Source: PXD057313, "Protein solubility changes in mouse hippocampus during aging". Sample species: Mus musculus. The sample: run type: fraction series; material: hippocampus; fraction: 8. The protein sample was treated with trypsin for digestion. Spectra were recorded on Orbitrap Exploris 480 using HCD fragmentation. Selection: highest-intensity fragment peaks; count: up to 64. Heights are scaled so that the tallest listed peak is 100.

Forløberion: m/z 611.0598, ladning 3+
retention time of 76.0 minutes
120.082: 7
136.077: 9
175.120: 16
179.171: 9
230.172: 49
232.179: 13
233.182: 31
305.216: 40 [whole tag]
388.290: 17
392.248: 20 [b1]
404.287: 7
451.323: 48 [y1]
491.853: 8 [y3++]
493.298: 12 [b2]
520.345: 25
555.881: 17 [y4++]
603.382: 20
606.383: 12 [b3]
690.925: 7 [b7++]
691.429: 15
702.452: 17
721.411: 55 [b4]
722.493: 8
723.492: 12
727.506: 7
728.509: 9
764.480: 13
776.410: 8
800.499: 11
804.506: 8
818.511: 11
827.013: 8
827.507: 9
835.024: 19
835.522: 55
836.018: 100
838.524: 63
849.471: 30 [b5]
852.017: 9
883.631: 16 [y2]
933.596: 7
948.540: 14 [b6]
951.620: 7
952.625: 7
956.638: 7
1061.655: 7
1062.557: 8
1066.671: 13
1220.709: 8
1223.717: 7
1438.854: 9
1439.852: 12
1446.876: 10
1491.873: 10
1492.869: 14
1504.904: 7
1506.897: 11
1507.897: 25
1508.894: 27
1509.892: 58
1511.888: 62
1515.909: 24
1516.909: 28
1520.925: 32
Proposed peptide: [TMTpro]-STLDQVK[TMTpro]K[TMTpro]
Certainty: high, 99%
Modifications: a TMTpro tag on the N-terminus, a TMTpro tag on K7 and a TMTpro tag on K8 | Cleavages seen: 7 of 7 | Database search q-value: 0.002 | Order not shown by the fragments: none